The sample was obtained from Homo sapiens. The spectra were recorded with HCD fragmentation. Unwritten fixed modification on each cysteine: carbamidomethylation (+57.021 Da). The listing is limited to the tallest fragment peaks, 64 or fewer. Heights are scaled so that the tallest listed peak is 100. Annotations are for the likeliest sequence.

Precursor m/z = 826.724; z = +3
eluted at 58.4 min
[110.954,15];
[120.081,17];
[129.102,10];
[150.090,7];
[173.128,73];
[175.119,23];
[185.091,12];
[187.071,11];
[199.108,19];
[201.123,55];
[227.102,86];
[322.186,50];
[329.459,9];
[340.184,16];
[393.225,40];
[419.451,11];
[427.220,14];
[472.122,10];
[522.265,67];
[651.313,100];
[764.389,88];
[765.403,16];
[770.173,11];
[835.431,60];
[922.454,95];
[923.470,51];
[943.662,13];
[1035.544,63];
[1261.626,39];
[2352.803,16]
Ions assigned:
immonium F: 120.081
a2: 173.128
y1: 175.119
int. SP: 185.091
int. EG: 187.071
int. PE-CO: 199.108
b2: 201.123
int. PE: 227.102
y2: 322.186
int. PEL: 340.184
y3: 393.225
int. SPEL: 427.220
y4: 522.265
y5: 651.313
y6: 764.389
y7: 835.431
y8: 922.454
y9: 1035.544
y11: 1261.626
What it could be:
- SLESEGAGEGAAASPELSALEEAFR | 90%
Theoretical neutral mass: 2477.1558 Da
Intensity explained: 85%
Bond coverage: 11 of 24
Protein: Tubulin polymerization-promoting protein (TPPP, O94811)
Neutral mass: 2477.150 Da
Residues whose order the peaks leave open: S1-L2, E3-S14, P15-E16